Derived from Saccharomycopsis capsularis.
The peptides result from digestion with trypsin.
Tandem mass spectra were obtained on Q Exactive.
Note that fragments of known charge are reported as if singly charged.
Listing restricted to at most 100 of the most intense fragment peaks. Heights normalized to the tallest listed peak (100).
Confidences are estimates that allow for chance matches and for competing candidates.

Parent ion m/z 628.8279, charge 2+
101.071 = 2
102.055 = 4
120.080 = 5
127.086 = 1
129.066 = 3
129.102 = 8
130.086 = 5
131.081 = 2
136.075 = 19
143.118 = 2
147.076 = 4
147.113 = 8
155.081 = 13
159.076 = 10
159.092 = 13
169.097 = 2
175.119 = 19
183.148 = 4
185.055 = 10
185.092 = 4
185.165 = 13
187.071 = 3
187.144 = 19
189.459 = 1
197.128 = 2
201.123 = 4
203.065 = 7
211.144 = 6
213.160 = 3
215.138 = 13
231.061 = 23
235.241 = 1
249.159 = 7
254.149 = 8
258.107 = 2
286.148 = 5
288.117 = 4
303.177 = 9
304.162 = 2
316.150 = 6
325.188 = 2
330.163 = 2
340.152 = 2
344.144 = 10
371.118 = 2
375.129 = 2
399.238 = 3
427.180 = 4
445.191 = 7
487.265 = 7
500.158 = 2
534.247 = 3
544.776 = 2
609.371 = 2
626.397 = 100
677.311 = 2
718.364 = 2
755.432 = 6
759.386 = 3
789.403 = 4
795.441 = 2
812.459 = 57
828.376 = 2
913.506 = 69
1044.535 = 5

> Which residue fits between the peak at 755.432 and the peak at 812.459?
Delta = 57.027; match: glycine (G) (residue mass 57.021).

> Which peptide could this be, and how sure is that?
{"DDITGEPLIQR": "99%"}

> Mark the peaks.
175.119 -> y1 +R, 303.177 -> y2 +Q, 626.397 -> y5 +PLI, 755.432 -> y6 +E, 812.459 -> y7 +G, 913.506 -> y8 +T, 231.061 -> b2 +DD, 344.144 -> b3 +I, 445.191 -> b4 +T, 286.148 -> y2-NH3, 399.238 -> y3-NH3, 609.371 -> y5-NH3, 427.180 -> b4-H2O, 203.065 -> a2, 316.150 -> a3, 131.081 -> int(TG-CO), 159.076 -> int(TG), 183.148 -> int(PL-CO), 187.071 -> int(GE), 187.144 -> int(IT-CO), 197.128 -> int(IT-H2O), 211.144 -> int(PL), 215.138 -> int(IT), 288.117 -> int(TGE), 330.163 -> int(DIT), 101.071 -> imm. Q, 102.055 -> imm. E

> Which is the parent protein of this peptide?
Adenylate kinase (ADK1, A0AAV5QXF8, Saccharomycopsis crataegensis), residues 185 to 195.

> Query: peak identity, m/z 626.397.
m/z 626.397 = y5; the last 5 residues (PLIQR), charge 1+.